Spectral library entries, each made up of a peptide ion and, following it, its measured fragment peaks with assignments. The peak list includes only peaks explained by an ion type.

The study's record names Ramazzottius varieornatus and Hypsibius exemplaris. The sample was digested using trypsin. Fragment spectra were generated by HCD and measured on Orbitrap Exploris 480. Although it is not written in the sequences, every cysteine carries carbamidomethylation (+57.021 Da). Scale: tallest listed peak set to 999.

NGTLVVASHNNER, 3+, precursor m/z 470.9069
172.072	241	b2
175.119	205	y1
255.109	294	b3-H2O
273.119	115	b3
335.156	211	y5 2+
378.672	319	y6 2+
414.191	532	y7 2+
463.726	841	y8 2+
513.261	548	y9 2+
532.246	221	y4
569.797	164	y10 2+
638.345	368	b7-NH3
669.305	274	y5
827.373	999	y7
926.443	580	y8
Certainty: 99%